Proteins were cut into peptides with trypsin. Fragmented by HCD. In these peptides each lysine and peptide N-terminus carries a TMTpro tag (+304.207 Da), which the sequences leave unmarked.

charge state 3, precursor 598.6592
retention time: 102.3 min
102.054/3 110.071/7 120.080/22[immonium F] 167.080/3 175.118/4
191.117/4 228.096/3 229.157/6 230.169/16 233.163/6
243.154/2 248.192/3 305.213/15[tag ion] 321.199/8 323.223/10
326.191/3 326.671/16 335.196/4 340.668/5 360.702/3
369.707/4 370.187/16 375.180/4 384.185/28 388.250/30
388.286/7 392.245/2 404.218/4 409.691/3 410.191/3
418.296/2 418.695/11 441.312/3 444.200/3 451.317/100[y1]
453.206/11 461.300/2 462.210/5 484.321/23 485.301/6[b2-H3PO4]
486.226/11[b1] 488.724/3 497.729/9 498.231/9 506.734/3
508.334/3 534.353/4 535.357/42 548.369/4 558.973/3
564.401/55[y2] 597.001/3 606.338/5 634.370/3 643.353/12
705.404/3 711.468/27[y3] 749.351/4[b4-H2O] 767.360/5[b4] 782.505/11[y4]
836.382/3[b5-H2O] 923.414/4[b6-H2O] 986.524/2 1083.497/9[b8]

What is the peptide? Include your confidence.
T(+79.97)PPSSSAAFLK
Match confidence: 0.99
Not ruled out: none

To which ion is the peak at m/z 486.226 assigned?
m/z 486.226 represents b1, namely the first residue (T), charge 1+.